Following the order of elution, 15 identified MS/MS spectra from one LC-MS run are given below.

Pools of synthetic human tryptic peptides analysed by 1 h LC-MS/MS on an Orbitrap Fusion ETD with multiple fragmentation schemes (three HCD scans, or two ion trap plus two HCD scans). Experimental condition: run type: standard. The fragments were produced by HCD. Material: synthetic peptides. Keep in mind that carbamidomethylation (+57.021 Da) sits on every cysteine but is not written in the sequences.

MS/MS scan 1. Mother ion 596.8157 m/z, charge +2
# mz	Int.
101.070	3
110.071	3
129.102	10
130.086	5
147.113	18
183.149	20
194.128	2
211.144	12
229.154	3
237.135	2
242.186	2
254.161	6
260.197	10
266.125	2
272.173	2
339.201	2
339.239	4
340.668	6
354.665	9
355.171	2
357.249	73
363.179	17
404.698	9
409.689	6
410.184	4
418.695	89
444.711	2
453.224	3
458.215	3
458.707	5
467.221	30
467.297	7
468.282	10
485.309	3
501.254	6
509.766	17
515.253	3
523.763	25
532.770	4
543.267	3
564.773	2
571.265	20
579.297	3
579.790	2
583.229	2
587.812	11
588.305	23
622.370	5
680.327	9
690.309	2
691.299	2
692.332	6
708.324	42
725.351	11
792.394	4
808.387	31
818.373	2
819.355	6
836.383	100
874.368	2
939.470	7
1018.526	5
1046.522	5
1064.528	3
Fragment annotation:
mz,ion
147.113,y1 +K
260.197,y2 +L
357.249,y3 +P
485.309,y4 +Q
622.370,y5 +H
939.470,y8 +MGE
254.161,b2 +PR
571.265,b5 +MGE
708.324,b6 +H
354.665,b6++
836.383,b7 +Q
418.695,b7++
467.221,b8++ +P
1046.522,b9 +L
523.763,b9++
129.102,y1-H2O
130.086,y1-NH3
242.186,y2-H2O
339.239,y3-H2O
467.297,y4-H2O
468.282,y4-NH3
237.135,b2-NH3
690.309,b6-H2O
691.299,b6-NH3
818.373,b7-H2O
819.355,b7-NH3
409.689,b7-H2O++
410.184,b7-NH3++
458.215,b8-H2O++
458.707,b8-NH3++
515.253,b9-NH3++
543.267,a5
680.327,a6
808.387,a7
1018.526,a9
587.812,precursor-H2O++
588.305,precursor-NH3++
183.149,int(PL-CO)
211.144,int(PL)
266.125,int(HQ)
339.201,int(QPL)
363.179,int(HQP)
101.070,immonium Q
110.071,immonium H
ID: PRMGEHQPLK
How sure: very high, 99%
Modified residues: none

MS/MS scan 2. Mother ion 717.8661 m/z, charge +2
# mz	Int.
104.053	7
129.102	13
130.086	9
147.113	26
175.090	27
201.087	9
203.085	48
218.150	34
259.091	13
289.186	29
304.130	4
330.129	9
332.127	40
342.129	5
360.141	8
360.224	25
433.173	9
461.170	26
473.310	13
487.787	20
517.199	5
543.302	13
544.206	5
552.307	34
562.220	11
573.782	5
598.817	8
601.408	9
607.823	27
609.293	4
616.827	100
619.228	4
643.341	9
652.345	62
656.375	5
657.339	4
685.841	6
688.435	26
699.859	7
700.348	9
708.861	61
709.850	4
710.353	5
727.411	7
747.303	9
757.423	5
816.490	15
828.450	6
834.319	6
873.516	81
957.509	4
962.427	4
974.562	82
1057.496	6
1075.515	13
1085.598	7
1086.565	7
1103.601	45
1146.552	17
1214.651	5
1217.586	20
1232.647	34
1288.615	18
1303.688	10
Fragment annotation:
mz,ion
147.113,y1 +K
218.150,y2 +A
289.186,y3 +A
360.224,y4 +A
473.310,y5 +L
601.408,y6 +K
688.435,y7 +S
816.490,y8 +Q
873.516,y9 +G
974.562,y10 +T
487.787,y10++
1103.601,y11 +E
552.307,y11++
1232.647,y12 +E
616.827,y12++
1303.688,y13 +A
652.345,y13++
203.085,b2 +MA
332.127,b3 +E
461.170,b4 +E
562.220,b5 +T
619.228,b6 +G
747.303,b7 +Q
834.319,b8 +S
962.427,b9 +K
1075.515,b10 +L
1146.552,b11 +A
573.782,b11++
1217.586,b12 +A
609.293,b12++
1288.615,b13 +A
129.102,y1-H2O
130.086,y1-NH3
1085.598,y11-H2O
1086.565,y11-NH3
543.302,y11-H2O++
1214.651,y12-H2O
607.823,y12-H2O++
643.341,y13-H2O++
544.206,b5-H2O
1057.496,b10-H2O
175.090,a2
304.130,a3
433.173,a4
708.861,precursor-H2O++
201.087,int(AE)
259.091,int(EE)
330.129,int(AEE)
342.129,int(EET-H2O)
360.141,int(EET)
104.053,immonium M
ID: MAEETGQSKLAAAK
How sure: very high, 99%
Modified residues: none

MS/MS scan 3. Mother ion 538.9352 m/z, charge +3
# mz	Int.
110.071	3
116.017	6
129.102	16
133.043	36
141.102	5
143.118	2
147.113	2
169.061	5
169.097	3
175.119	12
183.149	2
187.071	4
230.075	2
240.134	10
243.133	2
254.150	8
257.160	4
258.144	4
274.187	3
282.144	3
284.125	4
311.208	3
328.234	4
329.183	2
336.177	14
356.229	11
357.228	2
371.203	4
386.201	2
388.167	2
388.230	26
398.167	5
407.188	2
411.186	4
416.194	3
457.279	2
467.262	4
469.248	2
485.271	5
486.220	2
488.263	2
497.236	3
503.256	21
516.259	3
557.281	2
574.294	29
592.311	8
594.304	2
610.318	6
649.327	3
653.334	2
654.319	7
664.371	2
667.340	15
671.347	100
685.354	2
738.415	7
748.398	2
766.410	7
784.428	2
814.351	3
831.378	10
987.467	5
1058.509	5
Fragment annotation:
mz,ion
175.119,y1 +R
274.187,y2 +V
388.230,y3 +N
503.256,y4 +D
574.294,y5 +A
671.347,y6 +P
336.177,y6++
831.378,y7 +C
416.194,y7++
987.467,y9 +GV
1058.509,y10 +A
187.071,b2 +EG
685.354,b7
784.428,b8 +V
257.160,y2-NH3
371.203,y3-NH3
653.334,y6-H2O
654.319,y6-NH3
814.351,y7-NH3
407.188,y7-H2O++
169.061,b2-H2O
282.144,b3-H2O
411.186,b4-H2O
610.318,b6-H2O
667.340,b7-H2O
766.410,b8-H2O
141.102,int(PA-CO)
169.097,int(PA)
230.075,int(DN)
240.134,int(EK-H2O)
243.133,int(IE)
258.144,int(EK)
284.125,int(PAD)
329.183,int(EKA)
356.229,int(KAGV)
386.201,int(EKAG)
388.167,int(AGVC)
398.167,int(PADN)
497.236,int(PADNV)
133.043,immonium C(cam)
ID: EGIEKAGVCPADNVR
How sure: very high, 99%
Modified residues: only the fixed ones

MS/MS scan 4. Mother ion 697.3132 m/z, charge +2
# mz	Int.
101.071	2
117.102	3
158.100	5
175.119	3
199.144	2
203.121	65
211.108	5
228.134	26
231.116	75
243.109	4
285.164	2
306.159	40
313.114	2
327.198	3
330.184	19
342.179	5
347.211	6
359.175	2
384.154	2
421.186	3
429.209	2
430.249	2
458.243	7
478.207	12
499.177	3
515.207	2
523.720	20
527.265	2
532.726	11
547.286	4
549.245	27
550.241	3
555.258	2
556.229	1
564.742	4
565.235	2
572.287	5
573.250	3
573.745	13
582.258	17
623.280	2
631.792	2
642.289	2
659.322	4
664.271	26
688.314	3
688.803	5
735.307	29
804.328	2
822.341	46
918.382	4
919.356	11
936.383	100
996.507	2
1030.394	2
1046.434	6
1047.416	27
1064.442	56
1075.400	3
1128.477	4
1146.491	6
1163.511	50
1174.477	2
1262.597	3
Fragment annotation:
mz,ion
175.119,y1 +R
306.159,y2 +M
421.186,y3 +D
478.207,y4 +G
549.245,y5 +A
664.271,y6 +D
735.307,y7 +A
822.341,y8 +S
936.383,y9 +N
1064.442,y10 +Q
532.726,y10++
1163.511,y11 +V
582.258,y11++
631.792,y12++ +V
231.116,b2 +MV
330.184,b3 +V
458.243,b4 +Q
572.287,b5 +N
659.322,b6 +S
804.328,y8-H2O
919.356,y9-NH3
1046.434,y10-H2O
1047.416,y10-NH3
523.720,y10-H2O++
1146.491,y11-NH3
573.250,y11-H2O++
573.745,y11-NH3++
623.280,y12-NH3++
555.258,b5-NH3
642.289,b6-NH3
203.121,a2
430.249,a4
688.314,precursor-H2O++
688.803,precursor-NH3++
199.144,int(VV)
228.134,int(VQ)
243.109,int(QN)
342.179,int(VQN)
429.209,int(VQNS)
101.071,immonium Q
ID: MVVQNSADAGDMR
How sure: very high, 99%
Modified residues: none

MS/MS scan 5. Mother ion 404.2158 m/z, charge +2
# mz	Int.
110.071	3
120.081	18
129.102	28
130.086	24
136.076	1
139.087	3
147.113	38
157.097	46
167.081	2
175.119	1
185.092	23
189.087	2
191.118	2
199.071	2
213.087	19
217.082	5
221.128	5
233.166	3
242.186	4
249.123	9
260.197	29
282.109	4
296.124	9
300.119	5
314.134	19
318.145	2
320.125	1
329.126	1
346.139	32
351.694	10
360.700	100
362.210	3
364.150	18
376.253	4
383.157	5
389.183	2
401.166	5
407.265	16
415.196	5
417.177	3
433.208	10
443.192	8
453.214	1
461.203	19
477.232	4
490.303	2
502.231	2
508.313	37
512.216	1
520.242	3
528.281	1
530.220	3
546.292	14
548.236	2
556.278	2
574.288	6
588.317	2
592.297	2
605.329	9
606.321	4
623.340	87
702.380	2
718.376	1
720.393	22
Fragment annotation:
mz,ion
147.113,y1 +K
260.197,y2 +L
407.265,y3 +F
508.313,y4 +T
623.340,y5 +D
720.393,y6 +P
360.700,y6++
185.092,b2 +SP
300.119,b3 +D
401.166,b4 +T
548.236,b5 +F
129.102,y1-H2O
130.086,y1-NH3
242.186,y2-H2O
490.303,y4-H2O
605.329,y5-H2O
702.380,y6-H2O
351.694,y6-H2O++
167.081,b2-H2O
282.109,b3-H2O
383.157,b4-H2O
530.220,b5-H2O
157.097,a2
520.242,a5
189.087,int(DT-CO)
199.071,int(DT-H2O)
213.087,int(PD)
217.082,int(DT)
221.128,int(TF-CO)
249.123,int(TF)
296.124,int(PDT-H2O)
314.134,int(PDT)
346.139,int(DTF-H2O)
362.210,int(TFL)
364.150,int(DTF)
461.203,int(PDTF)
477.232,int(DTFL)
574.288,int(PDTFL)
120.081,immonium F
ID: SPDTFLK
How sure: very high, 99%
Modified residues: none

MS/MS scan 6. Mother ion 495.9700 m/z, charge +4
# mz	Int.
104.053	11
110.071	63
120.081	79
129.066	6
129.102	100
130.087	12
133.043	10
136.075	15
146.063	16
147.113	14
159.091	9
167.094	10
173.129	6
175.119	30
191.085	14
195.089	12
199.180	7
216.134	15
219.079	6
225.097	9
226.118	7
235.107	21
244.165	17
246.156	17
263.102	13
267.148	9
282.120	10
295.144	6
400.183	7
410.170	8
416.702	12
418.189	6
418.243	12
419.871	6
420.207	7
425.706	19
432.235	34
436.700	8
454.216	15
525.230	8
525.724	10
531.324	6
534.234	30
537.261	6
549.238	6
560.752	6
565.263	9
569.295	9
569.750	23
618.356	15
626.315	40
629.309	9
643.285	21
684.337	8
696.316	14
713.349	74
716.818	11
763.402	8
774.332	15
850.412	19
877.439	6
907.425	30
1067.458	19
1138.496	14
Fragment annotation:
mz,ion
175.119,y1 +R
246.156,y2 +A
432.235,y3 +W
569.295,y4 +H
626.315,y5 +G
713.349,y6 +S
850.412,y7 +H
425.706,y7++
907.425,y8 +G
454.216,y8++
1067.458,y9 +C
534.234,y9++
1138.496,y10 +A
569.750,y10++
643.285,y11++ +F
716.818,y12++ +F
774.332,y13++ +D
219.079,b2 +MS
549.238,b5 +SKD
416.702,y7-H2O++
525.230,y9-H2O++
525.724,y9-NH3++
560.752,y10-H2O++
191.085,a2
167.094,int(GH-CO)
195.089,int(GH)
216.134,int(SK)
225.097,int(HS)
235.107,int(DF-CO)
263.102,int(DF)
267.148,int(FF-CO)
282.120,int(GHS)
295.144,int(FF)
410.170,int(DFF)
104.053,immonium M
110.071,immonium H
120.081,immonium F
133.043,immonium C(cam)
159.091,immonium W
ID: MSSKDFFACGHSGHWAR
How sure: very high, 99%
Modified residues: only the fixed ones

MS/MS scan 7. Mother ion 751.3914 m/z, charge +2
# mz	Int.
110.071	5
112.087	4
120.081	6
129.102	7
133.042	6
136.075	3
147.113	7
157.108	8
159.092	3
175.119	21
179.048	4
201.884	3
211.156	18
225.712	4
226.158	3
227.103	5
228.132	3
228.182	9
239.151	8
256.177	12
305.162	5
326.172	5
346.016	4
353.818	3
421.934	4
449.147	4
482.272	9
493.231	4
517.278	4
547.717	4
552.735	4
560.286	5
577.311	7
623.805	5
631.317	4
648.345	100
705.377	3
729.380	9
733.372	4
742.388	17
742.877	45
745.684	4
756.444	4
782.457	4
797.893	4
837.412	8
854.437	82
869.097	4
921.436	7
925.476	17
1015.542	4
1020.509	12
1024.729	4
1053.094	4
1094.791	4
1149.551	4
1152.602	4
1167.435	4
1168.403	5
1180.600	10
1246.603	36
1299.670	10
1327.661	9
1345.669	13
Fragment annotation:
mz,ion
175.119,y1 +R
577.311,y5
648.345,y6 +A
921.436,y9 +TGD
1020.509,y10 +V
1149.551,y11 +E
1246.603,y12 +P
623.805,y12++
1345.669,y13 +V
256.177,b2 +RV
482.272,b4 +PE
854.437,b8
925.476,b9 +A
1180.600,b12 +PSA
1327.661,b13 +F
157.108,y1-H2O
305.162,y2-NH3
560.286,y5-NH3
631.317,y6-NH3
239.151,b2-NH3
837.412,b8-NH3
228.182,a2
1152.602,a12
1299.670,a13
742.388,precursor-H2O++
742.877,precursor-NH3++
227.103,int(PE)
326.172,int(VPE)
112.087,immonium R-NH3
120.081,immonium F
ID: RVPEVTGDAPSAFR
How sure: very high, 99%
Modified residues: none

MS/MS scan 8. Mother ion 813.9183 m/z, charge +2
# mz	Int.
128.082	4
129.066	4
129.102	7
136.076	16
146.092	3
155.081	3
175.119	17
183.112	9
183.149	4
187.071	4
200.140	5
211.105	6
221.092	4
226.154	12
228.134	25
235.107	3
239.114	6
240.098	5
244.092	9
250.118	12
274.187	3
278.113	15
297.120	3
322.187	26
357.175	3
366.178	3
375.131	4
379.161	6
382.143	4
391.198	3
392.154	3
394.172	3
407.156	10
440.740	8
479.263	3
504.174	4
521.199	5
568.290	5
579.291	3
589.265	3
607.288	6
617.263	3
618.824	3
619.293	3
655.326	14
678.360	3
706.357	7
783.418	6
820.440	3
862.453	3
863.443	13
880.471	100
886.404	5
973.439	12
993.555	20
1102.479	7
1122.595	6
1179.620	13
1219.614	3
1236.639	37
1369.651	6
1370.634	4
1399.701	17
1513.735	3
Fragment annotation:
mz,ion
175.119,y1 +R
274.187,y2 +V
568.290,y4 +MY
655.326,y5 +S
783.418,y6 +K
880.471,y7 +P
440.740,y7++
993.555,y8 +I
1122.595,y9 +E
1179.620,y10 +G
1236.639,y11 +G
618.824,y11++
1399.701,y12 +Y
1513.735,y13 +N
228.134,b2 +IN
391.198,b3 +Y
862.453,y7-H2O
863.443,y7-NH3
1219.614,y11-NH3
211.105,b2-NH3
200.140,a2
187.071,int(GE)
221.092,int(YG)
226.154,int(PK)
244.092,int(GGE)
250.118,int(NY-CO)
278.113,int(NY)
357.175,int(GGEI)
382.143,int(SMY)
392.154,int(NYGG)
407.156,int(YGGE)
607.288,int(PKSMY)
706.357,int(PKSMYV)
136.076,immonium Y
ID: INYGGEIPKSMYVR
How sure: very high, 99%
Modified residues: none

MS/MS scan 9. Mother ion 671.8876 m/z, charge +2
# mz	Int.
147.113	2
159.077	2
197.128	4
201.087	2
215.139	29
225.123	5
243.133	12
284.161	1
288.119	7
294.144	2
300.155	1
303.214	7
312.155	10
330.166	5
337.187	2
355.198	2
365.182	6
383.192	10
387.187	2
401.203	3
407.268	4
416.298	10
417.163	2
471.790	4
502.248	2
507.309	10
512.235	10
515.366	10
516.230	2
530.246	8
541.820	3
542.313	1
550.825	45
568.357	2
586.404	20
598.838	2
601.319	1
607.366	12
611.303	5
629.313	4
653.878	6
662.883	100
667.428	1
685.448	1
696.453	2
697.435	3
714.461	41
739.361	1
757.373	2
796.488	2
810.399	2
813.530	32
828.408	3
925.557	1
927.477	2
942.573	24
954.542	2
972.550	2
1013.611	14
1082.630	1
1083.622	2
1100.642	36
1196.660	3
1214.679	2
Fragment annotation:
mz,ion
147.113,y1 +K
303.214,y2 +R
416.298,y3 +L
515.366,y4 +V
586.404,y5 +A
714.461,y6 +Q
813.530,y7 +V
407.268,y7++
942.573,y8 +E
471.790,y8++
1013.611,y9 +A
507.309,y9++
1100.642,y10 +S
550.825,y10++
607.366,y11++ +L
243.133,b2 +EL
330.166,b3 +S
401.203,b4 +A
530.246,b5 +E
629.313,b6 +V
757.373,b7 +Q
828.408,b8 +A
927.477,b9 +V
1196.660,b11 +LR
598.838,b11++
697.435,y6-NH3
1082.630,y10-H2O
1083.622,y10-NH3
541.820,y10-H2O++
542.313,y10-NH3++
225.123,b2-H2O
312.155,b3-H2O
383.192,b4-H2O
512.235,b5-H2O
611.303,b6-H2O
739.361,b7-H2O
810.399,b8-H2O
215.139,a2
502.248,a5
601.319,a6
662.883,precursor-H2O++
159.077,int(SA)
201.087,int(AE)
288.119,int(SAE)
300.155,int(AEV)
387.187,int(SAEV)
ID: ELSAEVQAVLRK
How sure: very high, 99%
Modified residues: none

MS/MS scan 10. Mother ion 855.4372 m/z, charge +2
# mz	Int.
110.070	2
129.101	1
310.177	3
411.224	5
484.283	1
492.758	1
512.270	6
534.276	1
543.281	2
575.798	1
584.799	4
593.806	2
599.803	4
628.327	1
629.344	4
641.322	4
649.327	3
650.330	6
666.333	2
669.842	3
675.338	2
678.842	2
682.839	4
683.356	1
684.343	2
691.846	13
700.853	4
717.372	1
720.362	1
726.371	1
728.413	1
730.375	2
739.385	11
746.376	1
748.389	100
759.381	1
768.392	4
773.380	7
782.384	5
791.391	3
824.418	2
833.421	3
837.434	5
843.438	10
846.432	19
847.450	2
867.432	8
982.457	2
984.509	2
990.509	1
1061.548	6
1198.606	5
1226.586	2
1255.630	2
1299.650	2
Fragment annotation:
mz,ion
310.177,y2 +YK
411.224,y3 +T
512.270,y4 +T
649.327,y5 +H
720.362,y6 +A
867.432,y7 +F
982.457,y8 +D
1226.586,y10 +MI
691.846,y11++ +R
748.389,y12++ +I
484.283,b4
728.413,b6 +MI
843.438,b7 +D
990.509,b8 +F
1061.548,b9 +A
1198.606,b10 +H
599.803,b10++
1299.650,b11 +T
650.330,b11++
700.853,b12++ +T
782.384,b13++ +Y
129.101,y1-H2O
682.839,y11-H2O++
739.385,y12-H2O++
641.322,b11-H2O++
773.380,b13-H2O++
846.432,precursor-H2O++
110.070,immonium H
ID: VDIRMIDFAHTTYK
How sure: very high, 99%
Modified residues: none

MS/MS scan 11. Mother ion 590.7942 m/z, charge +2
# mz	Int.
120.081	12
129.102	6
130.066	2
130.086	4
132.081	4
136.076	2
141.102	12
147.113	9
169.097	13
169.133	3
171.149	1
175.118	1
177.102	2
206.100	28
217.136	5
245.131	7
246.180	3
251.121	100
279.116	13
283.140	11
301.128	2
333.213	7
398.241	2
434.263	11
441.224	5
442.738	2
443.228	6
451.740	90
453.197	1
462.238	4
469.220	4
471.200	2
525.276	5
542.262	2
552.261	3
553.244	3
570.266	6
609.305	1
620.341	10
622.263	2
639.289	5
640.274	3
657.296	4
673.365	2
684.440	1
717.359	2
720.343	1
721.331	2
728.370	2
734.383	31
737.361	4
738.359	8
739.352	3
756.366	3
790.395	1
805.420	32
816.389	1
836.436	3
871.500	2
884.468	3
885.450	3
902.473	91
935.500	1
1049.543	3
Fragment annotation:
mz,ion
147.113,y1 +K
246.180,y2 +V
333.213,y3 +S
434.263,y4 +T
620.341,y5 +W
734.383,y6 +N
805.420,y7 +A
902.473,y8 +P
451.740,y8++
1049.543,y9 +F
525.276,y9++
279.116,b2 +MF
129.102,y1-H2O
130.086,y1-NH3
717.359,y6-NH3
884.468,y8-H2O
885.450,y8-NH3
442.738,y8-H2O++
443.228,y8-NH3++
251.121,a2
141.102,int(PA-CO)
169.097,int(PA)
283.140,int(PAN)
301.128,int(NW)
469.220,int(PANW)
570.266,int(PANWT)
657.296,int(PANWTS)
120.081,immonium F
ID: MFPANWTSVK
How sure: very high, 99%
Modified residues: none

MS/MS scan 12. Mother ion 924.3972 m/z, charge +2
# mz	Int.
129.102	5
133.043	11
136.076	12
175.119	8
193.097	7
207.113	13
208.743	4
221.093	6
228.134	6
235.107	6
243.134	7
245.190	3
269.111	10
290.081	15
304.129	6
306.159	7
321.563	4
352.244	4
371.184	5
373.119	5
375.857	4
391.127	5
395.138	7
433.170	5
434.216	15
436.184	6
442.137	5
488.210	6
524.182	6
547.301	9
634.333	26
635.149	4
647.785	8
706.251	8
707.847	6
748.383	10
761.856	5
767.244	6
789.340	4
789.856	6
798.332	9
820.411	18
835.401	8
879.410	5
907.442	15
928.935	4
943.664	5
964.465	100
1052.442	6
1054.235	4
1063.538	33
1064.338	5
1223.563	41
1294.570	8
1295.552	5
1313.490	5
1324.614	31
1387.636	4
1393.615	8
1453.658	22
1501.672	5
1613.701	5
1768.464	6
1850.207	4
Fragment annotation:
mz,ion
175.119,y1 +R
306.159,y2 +M
434.216,y3 +Q
547.301,y4 +I
634.333,y5 +S
820.411,y6 +W
907.442,y7 +S
964.465,y8 +G
1063.538,y9 +V
1223.563,y10 +C
1324.614,y11 +T
1453.658,y12 +E
235.107,b2 +SF
395.138,b3 +C
524.182,b4 +E
798.332,y13-H2O++
767.244,b6-H2O
207.113,a2
290.081,int(CE)
373.119,int(CET-H2O)
391.127,int(CET)
133.043,immonium C(cam)
ID: SFCETCVGSWSIQMR
How sure: very high, 99%
Modified residues: only the fixed ones

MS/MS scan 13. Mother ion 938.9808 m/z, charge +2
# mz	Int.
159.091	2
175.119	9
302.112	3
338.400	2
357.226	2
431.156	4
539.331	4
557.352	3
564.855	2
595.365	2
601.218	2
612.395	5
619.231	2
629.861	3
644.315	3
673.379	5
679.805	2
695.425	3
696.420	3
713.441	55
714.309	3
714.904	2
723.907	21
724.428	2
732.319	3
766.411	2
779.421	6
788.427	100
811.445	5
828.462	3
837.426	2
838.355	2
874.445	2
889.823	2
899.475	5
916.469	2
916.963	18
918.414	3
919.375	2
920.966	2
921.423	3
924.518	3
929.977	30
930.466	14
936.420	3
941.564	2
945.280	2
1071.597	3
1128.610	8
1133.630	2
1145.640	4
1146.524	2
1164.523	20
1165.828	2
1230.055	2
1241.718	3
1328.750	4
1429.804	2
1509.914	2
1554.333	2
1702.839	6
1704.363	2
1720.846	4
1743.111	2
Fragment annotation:
mz,ion
175.119,y1 +R
612.395,y5
713.441,y6 +T
828.462,y7 +D
941.564,y8 +L
1145.640,y10 +GF
629.861,y11++ +L
673.379,y12++ +S
723.907,y13++ +T
788.427,y14++ +E
302.112,b2 +WD
431.156,b3 +E
619.231,b5 +TS
732.319,b6 +L
936.420,b8 +GF
1164.523,b10 +LD
1702.839,b15
595.365,y5-NH3
695.425,y6-H2O
696.420,y6-NH3
811.445,y7-NH3
924.518,y8-NH3
1071.597,y9-NH3
1128.610,y10-NH3
1241.718,y11-NH3
1328.750,y12-NH3
714.904,y13-H2O++
779.421,y14-H2O++
837.426,y15-NH3++
601.218,b5-H2O
714.309,b6-H2O
918.414,b8-H2O
1146.524,b10-H2O
929.977,precursor-H2O++
930.466,precursor-NH3++
159.091,immonium W
ID: WDETSLGFLDTPLARR
How sure: very high, 99%
Modified residues: none

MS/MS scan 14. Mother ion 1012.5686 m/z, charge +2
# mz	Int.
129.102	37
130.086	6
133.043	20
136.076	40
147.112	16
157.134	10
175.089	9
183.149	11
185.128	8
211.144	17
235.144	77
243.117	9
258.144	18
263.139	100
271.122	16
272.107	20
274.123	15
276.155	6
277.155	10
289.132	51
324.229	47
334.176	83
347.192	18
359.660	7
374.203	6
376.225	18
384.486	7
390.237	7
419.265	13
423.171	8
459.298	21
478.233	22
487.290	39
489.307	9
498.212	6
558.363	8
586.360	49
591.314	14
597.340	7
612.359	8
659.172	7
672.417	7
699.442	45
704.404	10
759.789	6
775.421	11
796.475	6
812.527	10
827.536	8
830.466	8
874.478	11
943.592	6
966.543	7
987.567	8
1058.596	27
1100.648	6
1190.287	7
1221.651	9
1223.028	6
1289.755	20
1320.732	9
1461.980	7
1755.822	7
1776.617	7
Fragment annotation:
mz,ion
147.112,y1 +K
276.155,y2 +E
347.192,y3 +A
478.233,y4 +M
591.314,y5 +I
704.404,y6 +I
966.543,y8 +YV
1289.755,y11 +PLL
263.139,b2 +YV
334.176,b3 +A
1058.596,b9
1221.651,b10 +Y
1320.732,b11 +V
129.102,y1-H2O
130.086,y1-NH3
258.144,y2-H2O
830.466,b14-H2O++
235.144,a2
157.134,int(AI-CO)
183.149,int(PL-CO)
185.128,int(AI)
211.144,int(PL)
274.123,int(IC)
277.155,int(LY)
289.132,int(CK)
324.229,int(PLL)
376.225,int(LYV)
390.237,int(LLY)
487.290,int(PLLY)
489.307,int(LLYV)
586.360,int(PLLYV)
699.442,int(PLLYVI)
133.043,immonium C(cam)
136.076,immonium Y
ID: YVAICKPLLYVIIMAEK
How sure: very high, 99%
Modified residues: only the fixed ones

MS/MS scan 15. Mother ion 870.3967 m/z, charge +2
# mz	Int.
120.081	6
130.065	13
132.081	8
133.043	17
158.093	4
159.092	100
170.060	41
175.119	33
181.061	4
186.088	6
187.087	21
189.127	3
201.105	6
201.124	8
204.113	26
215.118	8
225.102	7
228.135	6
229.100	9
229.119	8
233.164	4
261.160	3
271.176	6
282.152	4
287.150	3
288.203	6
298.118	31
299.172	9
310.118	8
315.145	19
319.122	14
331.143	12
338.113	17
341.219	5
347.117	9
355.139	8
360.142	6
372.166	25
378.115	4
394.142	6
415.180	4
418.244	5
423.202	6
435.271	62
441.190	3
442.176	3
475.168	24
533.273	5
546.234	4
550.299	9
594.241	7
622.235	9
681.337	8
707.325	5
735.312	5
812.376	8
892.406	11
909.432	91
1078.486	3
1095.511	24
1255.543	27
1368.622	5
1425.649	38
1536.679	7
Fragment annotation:
mz,ion
175.119,y1 +R
288.203,y2 +L
435.271,y3 +F
550.299,y4 +D
681.337,y5 +M
812.376,y6 +M
909.432,y7 +P
1095.511,y8 +W
1255.543,y9 +C
1368.622,y10 +L
1425.649,y11 +G
315.145,b2 +WQ
372.166,b3 +G
158.093,y1-NH3
271.176,y2-NH3
418.244,y3-NH3
533.273,y4-NH3
892.406,y7-NH3
1078.486,y8-NH3
1536.679,y12-NH3
298.118,b2-NH3
355.139,b3-NH3
287.150,a2
186.088,int(QG)
201.105,int(PM-CO)
229.100,int(PM)
233.164,int(FL-CO)
261.160,int(FL)
299.172,int(QGL)
319.122,int(CW-CO)
331.143,int(GLC)
347.117,int(CW)
360.142,int(PMM)
378.115,int(MMD)
394.142,int(MDF)
415.180,int(WPM)
475.168,int(PMMD)
622.235,int(PMMDF)
120.081,immonium F
133.043,immonium C(cam)
159.092,immonium W
ID: WQGLCWPMMDFLR
How sure: very high, 99%
Modified residues: only the fixed ones